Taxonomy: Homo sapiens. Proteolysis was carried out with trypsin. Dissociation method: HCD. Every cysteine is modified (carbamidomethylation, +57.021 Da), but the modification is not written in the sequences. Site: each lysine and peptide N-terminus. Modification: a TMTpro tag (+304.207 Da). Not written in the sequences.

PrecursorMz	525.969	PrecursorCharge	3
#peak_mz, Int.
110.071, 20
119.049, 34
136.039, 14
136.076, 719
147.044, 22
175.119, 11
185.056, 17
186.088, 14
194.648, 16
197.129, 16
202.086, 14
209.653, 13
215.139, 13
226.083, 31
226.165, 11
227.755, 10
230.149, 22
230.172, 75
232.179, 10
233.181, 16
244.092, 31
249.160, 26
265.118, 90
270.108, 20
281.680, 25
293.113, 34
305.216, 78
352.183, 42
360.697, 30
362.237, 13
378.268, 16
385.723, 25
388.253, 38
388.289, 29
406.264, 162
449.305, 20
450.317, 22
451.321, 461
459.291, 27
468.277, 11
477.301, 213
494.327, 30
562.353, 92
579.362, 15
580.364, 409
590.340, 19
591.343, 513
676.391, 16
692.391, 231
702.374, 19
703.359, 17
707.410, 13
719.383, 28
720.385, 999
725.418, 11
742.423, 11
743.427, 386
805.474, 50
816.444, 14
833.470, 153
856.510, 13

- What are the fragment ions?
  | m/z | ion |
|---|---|
| 451.321 | y1 +K |
| 226.165 | y1++ |
| 580.364 | y2 +E |
| 743.427 | y3 +Y |
| 856.510 | y4 +I |
| 406.264 | b1 +T |
| 477.301 | b2 +A |
| 591.343 | b3 +N |
| 720.385 | b4 +E |
| 833.470 | b5 +I |
| 562.353 | y2-H2O |
| 281.680 | y2-H2O++ |
| 725.418 | y3-H2O |
| 459.291 | b2-H2O |
| 702.374 | b4-H2O |
| 703.359 | b4-NH3 |
| 816.444 | b5-NH3 |
| 378.268 | a1 |
| 449.305 | a2 |
| 692.391 | a4 |
| 805.474 | a5 |
| 186.088 | internal-AN |
| 226.083 | internal-NE-H2O |
| 244.092 | internal-NE |
| 265.118 | internal-YE-CO |
| 293.113 | internal-YE |
| 136.076 | immonium Y |
| 305.216 | intact tag |

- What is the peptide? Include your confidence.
  TANEIYEK
Certainty: 99%
Alternatives: n/a

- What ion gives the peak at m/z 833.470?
  m/z 833.470, ion b5, the first 5 residues (TANEI), charge 1+.

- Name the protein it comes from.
  ORC ubiquitin ligase 1 (OBI1, Q5W0B1), residues 166 to 173.

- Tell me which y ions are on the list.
  y1, y2, y3 and y4.

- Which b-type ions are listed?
  b1, b2, b3, b4 and b5.